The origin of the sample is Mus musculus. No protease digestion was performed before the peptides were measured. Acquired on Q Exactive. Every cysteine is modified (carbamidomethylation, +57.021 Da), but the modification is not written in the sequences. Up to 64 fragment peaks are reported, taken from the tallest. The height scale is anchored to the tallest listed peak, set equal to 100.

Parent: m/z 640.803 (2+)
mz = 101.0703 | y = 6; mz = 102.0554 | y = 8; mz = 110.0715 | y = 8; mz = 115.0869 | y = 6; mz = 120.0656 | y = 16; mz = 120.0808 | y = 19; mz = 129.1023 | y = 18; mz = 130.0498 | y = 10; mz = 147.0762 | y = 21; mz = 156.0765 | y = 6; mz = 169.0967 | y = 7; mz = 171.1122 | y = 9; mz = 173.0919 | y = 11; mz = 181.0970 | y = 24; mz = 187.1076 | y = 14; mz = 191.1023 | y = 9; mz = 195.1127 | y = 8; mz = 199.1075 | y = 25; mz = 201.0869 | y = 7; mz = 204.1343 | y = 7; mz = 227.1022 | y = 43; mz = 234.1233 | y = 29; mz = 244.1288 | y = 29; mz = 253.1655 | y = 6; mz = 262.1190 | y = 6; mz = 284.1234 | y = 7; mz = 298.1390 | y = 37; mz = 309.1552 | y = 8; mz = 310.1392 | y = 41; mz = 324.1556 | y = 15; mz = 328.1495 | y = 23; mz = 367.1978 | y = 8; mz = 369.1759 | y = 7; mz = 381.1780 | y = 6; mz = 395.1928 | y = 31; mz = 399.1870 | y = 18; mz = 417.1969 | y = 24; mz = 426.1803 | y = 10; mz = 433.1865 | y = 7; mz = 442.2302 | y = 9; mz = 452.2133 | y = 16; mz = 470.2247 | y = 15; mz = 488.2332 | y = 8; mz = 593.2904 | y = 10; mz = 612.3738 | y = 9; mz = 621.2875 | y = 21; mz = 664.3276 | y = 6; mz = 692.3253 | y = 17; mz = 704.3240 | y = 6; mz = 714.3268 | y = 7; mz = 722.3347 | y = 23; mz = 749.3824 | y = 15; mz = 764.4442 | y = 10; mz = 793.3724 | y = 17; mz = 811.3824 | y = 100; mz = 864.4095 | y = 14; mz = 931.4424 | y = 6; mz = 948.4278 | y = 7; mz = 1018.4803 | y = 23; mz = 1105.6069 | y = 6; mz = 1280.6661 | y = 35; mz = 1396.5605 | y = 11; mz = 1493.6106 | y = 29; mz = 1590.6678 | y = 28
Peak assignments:
  120.0656 y1 +T
  191.1023 y2 +A
  417.1969 y4 +PE
  488.2332 y5 +A
  714.3268 y7 +PE
  811.3824 y8 +P
  470.2247 b5
  664.3276 b7 +PP
  793.3724 b8 +E
  864.4095 b9 +A
  102.0554 y1-H2O
  173.0919 y2-H2O
  399.1870 y4-H2O
  452.2133 b5-H2O
  115.0869 a2
  442.2302 a5
  298.1390 int PEA
  310.1392 int PTE-H2O
  324.1556 int EPP
  328.1495 int PTE
  369.1759 int APEA
  395.1928 int PPEA
  621.2875 int PPEAPE
Ranked matches:
1. AAPTEPPEAPEAT	secure, 98%
Elemental formula: C55H85N13O22
Monoisotopic mass: 1279.5932 Da
Matched intensity: 44%
Bonds covered: 7 of 12
Source protein: Triokinase/FMN cyclase (Tkfc, Q8VC30)
Protein positions: 352-364
Precursor neutral mass: 1279.591 Da